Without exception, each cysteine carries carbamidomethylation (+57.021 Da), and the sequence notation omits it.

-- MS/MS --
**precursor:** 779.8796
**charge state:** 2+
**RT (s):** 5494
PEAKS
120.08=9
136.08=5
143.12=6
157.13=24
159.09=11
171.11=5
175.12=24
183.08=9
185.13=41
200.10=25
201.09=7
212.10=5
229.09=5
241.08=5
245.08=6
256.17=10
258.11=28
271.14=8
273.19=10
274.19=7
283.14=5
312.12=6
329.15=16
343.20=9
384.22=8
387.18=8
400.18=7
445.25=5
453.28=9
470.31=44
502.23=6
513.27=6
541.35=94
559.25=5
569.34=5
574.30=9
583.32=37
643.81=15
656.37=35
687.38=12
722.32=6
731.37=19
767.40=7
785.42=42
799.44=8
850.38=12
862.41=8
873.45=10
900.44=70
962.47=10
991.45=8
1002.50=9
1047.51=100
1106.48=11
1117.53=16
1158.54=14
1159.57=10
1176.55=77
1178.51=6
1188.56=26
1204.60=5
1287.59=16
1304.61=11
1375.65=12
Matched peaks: Imm-W at 159.09 | y1 at 175.12 | b2-H2O at 183.08 | b2 at 201.09 | b3 at 258.11 | y4 at 445.25 | y5 at 574.30 | y6 at 687.38 | y7 at 873.45 | y8 at 1002.50 | y9 at 1117.53 | y10 at 1188.56
Suggested sequence: AEGIADEWIEAAQR
Conf.: 0.90
Lower-ranked matches: none
Modified residues: none
Error: +1.5 ppm
Explained intensity: 15%
Backbone bonds with an ion: 10 of 13
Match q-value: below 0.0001
Organism: Mycobacterium tuberculosis
Order not shown by the fragments: A1-E2, A11-Q13

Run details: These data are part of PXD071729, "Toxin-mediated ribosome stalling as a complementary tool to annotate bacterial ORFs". Source species: Mycobacterium tuberculosis H37Rv. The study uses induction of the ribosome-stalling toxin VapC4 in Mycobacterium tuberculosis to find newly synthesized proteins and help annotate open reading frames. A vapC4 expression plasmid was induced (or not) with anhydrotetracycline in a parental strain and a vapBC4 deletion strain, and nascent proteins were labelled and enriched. Protease: trypsin. MS used: Orbitrap Eclipse.